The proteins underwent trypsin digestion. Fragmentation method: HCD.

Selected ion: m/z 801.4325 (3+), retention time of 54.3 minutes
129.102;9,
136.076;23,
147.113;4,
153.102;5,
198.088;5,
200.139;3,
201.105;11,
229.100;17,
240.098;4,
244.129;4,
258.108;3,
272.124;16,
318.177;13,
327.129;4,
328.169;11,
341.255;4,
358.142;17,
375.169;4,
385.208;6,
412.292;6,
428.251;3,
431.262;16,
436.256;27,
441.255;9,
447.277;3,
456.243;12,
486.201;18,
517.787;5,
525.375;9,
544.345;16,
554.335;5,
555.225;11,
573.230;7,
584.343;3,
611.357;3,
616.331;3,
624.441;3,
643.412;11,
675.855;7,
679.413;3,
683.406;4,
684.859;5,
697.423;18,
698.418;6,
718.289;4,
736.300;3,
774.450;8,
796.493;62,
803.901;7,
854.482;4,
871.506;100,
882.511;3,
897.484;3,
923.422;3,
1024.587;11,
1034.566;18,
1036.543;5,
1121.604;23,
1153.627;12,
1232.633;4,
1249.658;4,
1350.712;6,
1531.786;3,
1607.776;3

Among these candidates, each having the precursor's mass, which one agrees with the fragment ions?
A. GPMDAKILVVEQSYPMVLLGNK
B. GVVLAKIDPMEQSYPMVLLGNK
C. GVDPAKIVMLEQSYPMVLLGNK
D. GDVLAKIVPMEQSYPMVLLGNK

D, i.e. GDVLAKIVPMEQSYPMVLLGNK.

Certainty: 0.99
Matched peaks: y1 147.113 | y3 318.177 | y4 431.262 | y5 544.345 | y6 643.412 | y7 774.450 | y8 871.506 | y8++ 436.256 | y9 1034.566 | y9++ 517.787 | y10 1121.604 | y11 1249.658 | y14++ 803.901 | b3 272.124 | b4 385.208 | b5 456.243 | b6 584.343 | b7 697.423 | b8 796.493 | b9++ 447.277 | b10 1024.587 | b11 1153.627 | b13++ 684.859 | b14 1531.786 | y1-H2O 129.102 | y8-NH3 854.482 | y11-NH3 1232.633 | y11-H2O++ 616.331 | b7-H2O 679.413 | b13-H2O 1350.712 | b13-H2O++ 675.855 | a3 244.129 | a5 428.251 | AK internal 200.139 | PM-CO internal 201.105 | PM internal 229.100 | EQ-H2O internal 240.098 | EQ internal 258.108 | VPM internal 328.169 | KIV internal 341.255 | PME internal 358.142 | VLAK internal 412.292 | IVPM internal 441.255 | PMEQ internal 486.201 | PMVLL internal 554.335 | PMEQS internal 573.230 | PMVLLG internal 611.357 | PMEQSY internal 736.300 | imm(Y) 136.076